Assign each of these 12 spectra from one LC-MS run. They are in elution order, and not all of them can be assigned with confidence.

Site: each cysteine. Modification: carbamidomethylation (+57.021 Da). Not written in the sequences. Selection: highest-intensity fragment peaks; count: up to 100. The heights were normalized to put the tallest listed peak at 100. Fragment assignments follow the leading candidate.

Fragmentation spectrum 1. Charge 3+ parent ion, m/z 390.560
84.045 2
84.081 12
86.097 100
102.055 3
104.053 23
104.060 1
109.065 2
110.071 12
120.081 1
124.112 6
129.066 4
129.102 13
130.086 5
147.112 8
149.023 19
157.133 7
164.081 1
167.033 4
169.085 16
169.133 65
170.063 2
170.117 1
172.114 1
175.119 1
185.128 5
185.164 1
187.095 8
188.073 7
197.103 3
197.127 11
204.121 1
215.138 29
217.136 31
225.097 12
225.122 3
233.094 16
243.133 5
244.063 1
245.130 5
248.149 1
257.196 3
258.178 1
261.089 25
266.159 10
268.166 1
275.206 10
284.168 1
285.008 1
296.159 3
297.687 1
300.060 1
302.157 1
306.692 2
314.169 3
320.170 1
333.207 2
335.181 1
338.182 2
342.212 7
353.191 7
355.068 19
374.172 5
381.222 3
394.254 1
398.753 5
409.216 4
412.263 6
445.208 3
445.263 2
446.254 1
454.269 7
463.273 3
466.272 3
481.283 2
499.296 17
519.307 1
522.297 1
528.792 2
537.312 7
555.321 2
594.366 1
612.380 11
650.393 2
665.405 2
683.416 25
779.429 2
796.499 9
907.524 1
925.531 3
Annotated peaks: 147.112 (y1), 275.206 (y2), 412.263 (y3), 499.296 (y4), 612.380 (y5), 306.692 (y5^2), 683.416 (y6), 342.212 (y6^2), 796.499 (y7), 398.753 (y7^2), 463.273 (y8^2), 528.792 (y9^2), 245.130 (b2), 374.172 (b3), 129.102 (y1-H2O), 130.086 (y1-NH3), 257.196 (y2-H2O), 258.178 (y2-NH3), 394.254 (y3-H2O), 481.283 (y4-H2O), 594.366 (y5-H2O), 297.687 (y5-H2O^2), 665.405 (y6-H2O), 333.207 (y6-H2O^2), 907.524 (y8-H2O), 454.269 (y8-H2O^2), 217.136 (a2), 157.133 (int(IA-CO)), 185.128 (int(IA)), 197.103 (int(SH-CO)), 215.138 (int(EI-CO)), 225.097 (int(SH)), 225.122 (int(EI-H2O)), 233.094 (int(ME-CO)), 243.133 (int(EI)), 261.089 (int(ME)), 266.159 (int(HK)), 296.159 (int(EIA-H2O)), 314.169 (int(EIA)), 320.170 (int(LSH-H2O)), 335.181 (int(SHK-H2O)), 338.182 (int(LSH)), 353.191 (int(SHK)), 409.216 (int(ALSH)), 445.208 (int(MEIA)), 466.272 (int(LSHK)), 84.045 (imm E-H2O), 84.081 (imm K-NH3), 86.097 (imm L/I), 102.055 (imm E), 104.053 (imm M), 110.071 (imm H)
Likeliest peptide: LMEIALSHKK [99%]
Intensity explained: 70%
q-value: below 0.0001
Neutral mass: 1168.658 Da

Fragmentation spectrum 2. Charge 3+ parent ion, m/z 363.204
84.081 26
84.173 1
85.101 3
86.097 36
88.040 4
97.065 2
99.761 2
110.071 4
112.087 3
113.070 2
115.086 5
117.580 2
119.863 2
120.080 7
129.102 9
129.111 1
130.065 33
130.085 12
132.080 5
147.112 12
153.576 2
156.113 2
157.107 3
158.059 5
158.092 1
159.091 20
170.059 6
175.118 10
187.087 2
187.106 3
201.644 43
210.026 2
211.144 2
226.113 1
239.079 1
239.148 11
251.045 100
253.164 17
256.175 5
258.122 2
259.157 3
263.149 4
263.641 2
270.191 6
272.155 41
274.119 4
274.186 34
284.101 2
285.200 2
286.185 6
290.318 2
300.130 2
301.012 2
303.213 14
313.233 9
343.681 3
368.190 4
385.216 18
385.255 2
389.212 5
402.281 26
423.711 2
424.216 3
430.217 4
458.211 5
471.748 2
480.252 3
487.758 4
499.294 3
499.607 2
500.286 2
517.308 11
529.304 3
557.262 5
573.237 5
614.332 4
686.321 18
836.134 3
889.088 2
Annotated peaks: no ion series assigned
Likeliest peptide: unidentified
Neutral mass: 1086.590 Da

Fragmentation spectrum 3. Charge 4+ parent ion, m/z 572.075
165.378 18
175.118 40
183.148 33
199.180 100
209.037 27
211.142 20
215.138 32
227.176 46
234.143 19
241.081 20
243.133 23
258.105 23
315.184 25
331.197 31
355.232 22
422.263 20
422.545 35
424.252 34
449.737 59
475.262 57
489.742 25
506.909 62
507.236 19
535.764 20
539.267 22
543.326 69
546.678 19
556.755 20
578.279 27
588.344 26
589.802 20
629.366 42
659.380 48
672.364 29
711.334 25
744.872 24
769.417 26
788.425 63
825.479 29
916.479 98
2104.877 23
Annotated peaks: no ion series assigned
Likeliest peptide: no reliable match
Neutral mass: 2284.271 Da
Part of the spectrum fits: IIQEALSNVR [z=2] - 175.118 (y1), 227.176 (b2), 355.232 (b3), 475.262 (y4), 588.344 (y5), 659.380 (y6), 788.425 (y7), 916.479 (y8)

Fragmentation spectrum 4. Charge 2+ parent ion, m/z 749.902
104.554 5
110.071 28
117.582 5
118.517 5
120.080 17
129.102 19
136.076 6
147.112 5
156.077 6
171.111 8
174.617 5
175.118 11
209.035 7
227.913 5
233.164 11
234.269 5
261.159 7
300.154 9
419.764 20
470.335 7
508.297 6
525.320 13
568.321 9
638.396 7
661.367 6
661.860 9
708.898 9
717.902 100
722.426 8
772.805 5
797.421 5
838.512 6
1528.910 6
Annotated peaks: 175.118 (y1), 525.320 (y4), 419.764 (y7^2), 171.111 (b2), 300.154 (b3), 508.297 (y4-NH3), 722.426 (y6-NH3), 717.902 (precursor-CH4SO^2)
Likeliest peptide: IGEM[+15.9949]VDVTIPRPR [90%]
Intensity explained: 46%
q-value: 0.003
Neutral mass: 1497.789 Da

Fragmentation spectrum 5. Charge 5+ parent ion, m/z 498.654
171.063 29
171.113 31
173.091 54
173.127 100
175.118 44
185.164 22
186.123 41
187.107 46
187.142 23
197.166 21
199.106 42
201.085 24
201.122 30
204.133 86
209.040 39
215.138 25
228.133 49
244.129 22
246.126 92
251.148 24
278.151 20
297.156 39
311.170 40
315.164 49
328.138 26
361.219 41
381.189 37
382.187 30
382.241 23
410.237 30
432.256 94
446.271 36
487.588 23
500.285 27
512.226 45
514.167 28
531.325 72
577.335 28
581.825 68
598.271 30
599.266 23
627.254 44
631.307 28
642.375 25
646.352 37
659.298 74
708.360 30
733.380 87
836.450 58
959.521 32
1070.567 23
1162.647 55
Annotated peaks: 204.133 (y2), 708.360 (y6), 836.450 (y7), 1162.647 (y10), 581.825 (y10^2), 228.133 (b3), 315.164 (b4), 186.123 (y2-H2O), 187.107 (y2-NH3), 446.271 (y4-H2O), 297.156 (b4-H2O), 410.237 (b5-H2O), 244.129 (int(GVS)), 512.226 (int(NM[+15.9949]HI)), 514.167 (int(DNM[+15.9949]H))
Likeliest peptide: AGVSICIDNM[+15.9949]HIPTKKEDFIGK [90%]
Intensity explained: 32%
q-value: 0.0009
Neutral mass: 2488.234 Da

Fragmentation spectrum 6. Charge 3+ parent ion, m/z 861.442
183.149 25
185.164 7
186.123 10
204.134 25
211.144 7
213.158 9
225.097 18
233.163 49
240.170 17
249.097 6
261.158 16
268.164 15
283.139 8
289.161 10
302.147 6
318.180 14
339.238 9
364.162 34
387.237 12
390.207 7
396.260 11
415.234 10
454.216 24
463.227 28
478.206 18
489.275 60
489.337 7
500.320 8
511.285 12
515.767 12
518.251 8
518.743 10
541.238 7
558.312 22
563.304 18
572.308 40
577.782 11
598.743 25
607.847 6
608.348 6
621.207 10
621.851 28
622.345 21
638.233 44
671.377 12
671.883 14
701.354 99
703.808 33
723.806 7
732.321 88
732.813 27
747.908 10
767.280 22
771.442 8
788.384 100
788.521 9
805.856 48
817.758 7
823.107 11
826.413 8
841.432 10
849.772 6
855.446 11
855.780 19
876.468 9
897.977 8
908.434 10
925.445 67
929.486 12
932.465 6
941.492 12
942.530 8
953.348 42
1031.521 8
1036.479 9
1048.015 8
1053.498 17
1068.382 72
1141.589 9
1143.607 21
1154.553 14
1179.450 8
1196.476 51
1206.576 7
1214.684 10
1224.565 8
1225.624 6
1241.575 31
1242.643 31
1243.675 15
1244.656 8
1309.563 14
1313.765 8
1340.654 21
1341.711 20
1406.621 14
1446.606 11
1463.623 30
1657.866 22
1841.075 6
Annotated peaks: no ion series assigned
Likeliest peptide: not identified
Neutral mass: 2581.304 Da
Part of the spectrum fits: IFGPIKDWECNCGK [z=2] - 204.134 (y2), 261.158 (b2), 318.180 (b3), 415.234 (b4), 478.206 (y4), 767.280 (y6), 771.442 (b7), 1068.382 (y8), 1196.476 (y9), 1309.563 (y10), 1406.621 (y11)

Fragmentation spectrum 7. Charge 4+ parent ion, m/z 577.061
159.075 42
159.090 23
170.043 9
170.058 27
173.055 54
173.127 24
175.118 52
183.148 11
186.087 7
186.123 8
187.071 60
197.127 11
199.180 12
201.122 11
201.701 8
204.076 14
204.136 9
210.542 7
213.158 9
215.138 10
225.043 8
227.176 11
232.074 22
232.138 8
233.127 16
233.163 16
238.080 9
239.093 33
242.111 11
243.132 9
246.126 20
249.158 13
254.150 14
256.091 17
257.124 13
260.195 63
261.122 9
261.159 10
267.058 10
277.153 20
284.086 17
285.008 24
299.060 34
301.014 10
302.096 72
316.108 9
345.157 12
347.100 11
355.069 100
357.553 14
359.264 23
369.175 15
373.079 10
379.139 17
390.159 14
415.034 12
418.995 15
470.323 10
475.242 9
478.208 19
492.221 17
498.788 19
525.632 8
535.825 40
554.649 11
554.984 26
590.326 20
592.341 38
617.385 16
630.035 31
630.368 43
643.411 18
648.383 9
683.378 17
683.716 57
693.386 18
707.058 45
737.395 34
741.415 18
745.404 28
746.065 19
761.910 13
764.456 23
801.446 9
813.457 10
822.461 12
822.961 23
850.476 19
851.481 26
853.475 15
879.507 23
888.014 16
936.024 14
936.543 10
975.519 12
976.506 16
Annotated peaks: 175.118 (y1), 643.411 (y5), 535.825 (y8^2), 357.553 (y8^3), 693.386 (y11^2), 554.649 (y13^3), 888.014 (y14^2), 592.341 (y14^3), 630.035 (y15^3), 683.378 (y16^3), 707.058 (y17^3), 745.404 (y18^3), 187.071 (b2), 741.415 (y6-NH3), 822.461 (y13-H2O^2), 822.961 (y13-NH3^2), 879.507 (y14-NH3^2), 936.024 (y15-NH3^2), 159.075 (a2), 345.157 (int(ACL)), 347.100 (int(DAC)), 630.368 (y15^3 isotope)
Likeliest peptide: ADACLLYLLSDRRDELILR [50%]; alternatively anything else [50%]
Neutral mass: 2304.215 Da

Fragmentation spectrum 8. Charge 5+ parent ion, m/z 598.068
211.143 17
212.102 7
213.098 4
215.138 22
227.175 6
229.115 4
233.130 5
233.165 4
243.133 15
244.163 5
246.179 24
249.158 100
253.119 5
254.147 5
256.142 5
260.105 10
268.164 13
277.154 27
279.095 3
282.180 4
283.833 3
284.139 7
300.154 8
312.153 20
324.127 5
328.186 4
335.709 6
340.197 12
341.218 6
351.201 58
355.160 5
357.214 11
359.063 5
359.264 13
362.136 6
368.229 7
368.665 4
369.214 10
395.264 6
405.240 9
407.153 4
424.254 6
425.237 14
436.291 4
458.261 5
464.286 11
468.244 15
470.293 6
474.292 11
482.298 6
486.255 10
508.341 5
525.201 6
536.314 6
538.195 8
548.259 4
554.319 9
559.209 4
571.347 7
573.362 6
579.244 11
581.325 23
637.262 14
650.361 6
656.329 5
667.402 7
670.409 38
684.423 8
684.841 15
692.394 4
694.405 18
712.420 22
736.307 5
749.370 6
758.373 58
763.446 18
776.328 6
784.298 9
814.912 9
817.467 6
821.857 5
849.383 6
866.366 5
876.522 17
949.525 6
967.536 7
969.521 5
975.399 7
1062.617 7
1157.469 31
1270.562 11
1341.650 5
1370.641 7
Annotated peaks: no ion series assigned
Likeliest peptide: none found
Neutral mass: 2985.304 Da

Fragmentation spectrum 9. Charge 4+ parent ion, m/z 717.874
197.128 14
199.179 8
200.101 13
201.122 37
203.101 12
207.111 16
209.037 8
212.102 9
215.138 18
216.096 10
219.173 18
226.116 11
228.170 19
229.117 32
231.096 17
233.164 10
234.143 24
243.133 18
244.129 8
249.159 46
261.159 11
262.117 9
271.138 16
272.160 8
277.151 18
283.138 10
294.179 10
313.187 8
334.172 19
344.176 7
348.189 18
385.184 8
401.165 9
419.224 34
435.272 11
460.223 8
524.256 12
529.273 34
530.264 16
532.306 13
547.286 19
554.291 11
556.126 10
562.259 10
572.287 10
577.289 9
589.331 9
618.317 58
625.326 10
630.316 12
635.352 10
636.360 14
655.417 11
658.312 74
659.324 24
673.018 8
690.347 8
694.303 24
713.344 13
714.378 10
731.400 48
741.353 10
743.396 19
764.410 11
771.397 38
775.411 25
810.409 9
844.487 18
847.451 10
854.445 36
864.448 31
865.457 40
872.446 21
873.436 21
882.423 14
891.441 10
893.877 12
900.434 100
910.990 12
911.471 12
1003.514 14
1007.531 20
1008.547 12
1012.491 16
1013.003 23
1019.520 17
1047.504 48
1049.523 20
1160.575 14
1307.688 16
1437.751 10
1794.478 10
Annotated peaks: no ion series assigned
Likeliest peptide: not identified
Neutral mass: 2867.467 Da

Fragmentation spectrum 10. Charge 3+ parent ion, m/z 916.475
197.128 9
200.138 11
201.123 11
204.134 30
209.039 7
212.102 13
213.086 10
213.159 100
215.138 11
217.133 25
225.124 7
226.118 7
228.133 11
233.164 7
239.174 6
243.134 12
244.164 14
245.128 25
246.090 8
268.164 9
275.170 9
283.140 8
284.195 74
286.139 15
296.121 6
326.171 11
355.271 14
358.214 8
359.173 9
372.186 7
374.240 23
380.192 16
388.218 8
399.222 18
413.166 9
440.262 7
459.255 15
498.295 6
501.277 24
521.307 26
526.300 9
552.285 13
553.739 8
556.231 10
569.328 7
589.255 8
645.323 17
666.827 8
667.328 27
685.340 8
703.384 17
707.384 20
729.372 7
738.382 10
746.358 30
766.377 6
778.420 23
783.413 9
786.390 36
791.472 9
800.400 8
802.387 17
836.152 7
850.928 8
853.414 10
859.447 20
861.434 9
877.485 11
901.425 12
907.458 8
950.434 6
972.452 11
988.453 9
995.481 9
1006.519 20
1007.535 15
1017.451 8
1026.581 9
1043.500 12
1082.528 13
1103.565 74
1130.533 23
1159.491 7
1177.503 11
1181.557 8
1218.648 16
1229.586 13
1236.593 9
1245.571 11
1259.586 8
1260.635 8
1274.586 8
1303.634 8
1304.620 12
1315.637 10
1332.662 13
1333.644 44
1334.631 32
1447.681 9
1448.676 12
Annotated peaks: 244.164 (y2), 388.218 (y4), 459.255 (y5), 645.323 (y7), 746.358 (y8), 859.447 (y9), 1006.519 (y10), 1103.565 (y11), 552.285 (y11^2), 200.138 (b2), 1303.634 (b12)
Likeliest peptide: AKIELSSSQETEINLPFITADASGPK as its M+1 isotope [90%]
Intensity explained: 15%
Neutral mass: 2746.403 Da (M+1 peak)
Likely also present: VLAVDPNDEVAWFGLGK [z=2] - 204.134 (y2), 213.159 (b2), 284.195 (b3), 374.240 (y4), 521.307 (y5), 707.384 (y6), 778.420 (y7), 877.485 (y8), 1447.681 (y13)

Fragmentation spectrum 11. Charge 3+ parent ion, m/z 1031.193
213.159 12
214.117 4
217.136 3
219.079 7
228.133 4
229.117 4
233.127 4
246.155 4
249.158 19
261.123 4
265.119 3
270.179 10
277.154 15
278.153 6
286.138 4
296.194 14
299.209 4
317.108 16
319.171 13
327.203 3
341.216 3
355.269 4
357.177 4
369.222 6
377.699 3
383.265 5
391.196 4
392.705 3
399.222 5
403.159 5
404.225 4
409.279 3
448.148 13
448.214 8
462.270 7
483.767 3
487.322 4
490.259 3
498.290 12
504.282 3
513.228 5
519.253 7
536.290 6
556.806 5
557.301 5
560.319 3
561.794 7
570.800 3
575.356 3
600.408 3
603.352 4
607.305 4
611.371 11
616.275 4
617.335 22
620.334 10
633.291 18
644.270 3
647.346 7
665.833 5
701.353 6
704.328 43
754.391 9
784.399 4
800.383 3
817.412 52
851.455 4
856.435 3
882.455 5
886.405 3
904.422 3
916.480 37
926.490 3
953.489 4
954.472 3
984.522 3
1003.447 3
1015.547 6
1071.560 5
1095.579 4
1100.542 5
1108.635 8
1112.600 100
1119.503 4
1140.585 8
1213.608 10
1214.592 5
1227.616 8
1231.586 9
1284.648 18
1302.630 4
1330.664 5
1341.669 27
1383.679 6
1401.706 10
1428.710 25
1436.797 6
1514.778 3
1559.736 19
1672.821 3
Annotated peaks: no ion series assigned
Likeliest peptide: unidentified
Neutral mass: 3090.557 Da

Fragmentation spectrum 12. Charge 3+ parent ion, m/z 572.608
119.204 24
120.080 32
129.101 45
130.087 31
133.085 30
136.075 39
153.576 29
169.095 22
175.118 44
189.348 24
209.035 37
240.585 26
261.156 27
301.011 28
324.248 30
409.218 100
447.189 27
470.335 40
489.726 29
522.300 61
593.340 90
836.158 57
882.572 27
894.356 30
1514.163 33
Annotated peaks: no ion series assigned
Likeliest peptide: no peptide assigned
Neutral mass: 1714.802 Da

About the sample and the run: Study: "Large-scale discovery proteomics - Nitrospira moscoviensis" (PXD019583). The sample was taken from Nitrospira moscoviensis. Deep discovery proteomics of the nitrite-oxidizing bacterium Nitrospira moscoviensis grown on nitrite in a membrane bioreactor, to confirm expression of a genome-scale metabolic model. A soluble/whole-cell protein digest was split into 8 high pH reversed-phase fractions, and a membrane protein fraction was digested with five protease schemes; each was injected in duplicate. Recorded for this sample: run type: fraction series; strain: M-1; genome: NZ_CP011801.1; material: cells; medium: NOB mineral salts medium with nitrite; setting: membrane bioreactor, steady state; extract: soluble protein fraction, high pH reversed-phase fractionated; fraction: high pH fraction 6. Protease used: trypsin. What were the spectra measured on? Q Exactive.